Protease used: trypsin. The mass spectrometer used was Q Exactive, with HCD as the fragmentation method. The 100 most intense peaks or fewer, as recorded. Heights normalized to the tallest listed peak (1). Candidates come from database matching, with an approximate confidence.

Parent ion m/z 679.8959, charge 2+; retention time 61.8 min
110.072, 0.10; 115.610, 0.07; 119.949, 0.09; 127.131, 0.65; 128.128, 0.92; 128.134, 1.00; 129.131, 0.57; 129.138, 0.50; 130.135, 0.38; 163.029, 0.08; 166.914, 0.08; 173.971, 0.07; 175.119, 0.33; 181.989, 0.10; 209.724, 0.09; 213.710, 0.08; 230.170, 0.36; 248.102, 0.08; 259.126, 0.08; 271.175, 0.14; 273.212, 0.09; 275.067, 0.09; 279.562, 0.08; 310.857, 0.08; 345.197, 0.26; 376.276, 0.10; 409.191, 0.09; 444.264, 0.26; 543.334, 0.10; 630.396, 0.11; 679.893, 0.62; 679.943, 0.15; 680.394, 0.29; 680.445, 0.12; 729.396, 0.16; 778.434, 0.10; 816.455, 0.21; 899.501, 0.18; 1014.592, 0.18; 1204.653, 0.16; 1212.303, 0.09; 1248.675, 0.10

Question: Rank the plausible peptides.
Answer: [TMT6plex]-DVVGELGTAIR - high, 99%

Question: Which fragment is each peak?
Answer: 127.131 is reporter, 128.128 is reporter, 128.134 is reporter, 129.131 is reporter, 129.138 is reporter, 130.135 is reporter, 175.119 is y1, 230.170 is intact tag, 271.175 is y2-NH3, 345.197 is b1, 444.264 is b2, 543.334 is b3, 630.396 is y6, 679.893 is precursor 2+, 680.394 is precursor 2+ iso1, 729.396 is b5, 816.455 is y8, 899.501 is b7, 1014.592 is y10

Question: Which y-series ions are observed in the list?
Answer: y1, y6, y8 and y10.

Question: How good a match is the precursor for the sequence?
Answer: Expected m/z 679.8957; deviation +0.3 ppm.

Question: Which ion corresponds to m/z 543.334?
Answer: The annotation at m/z 543.334 is b3, which stands for the first 3 residues (DVV), charge 1+.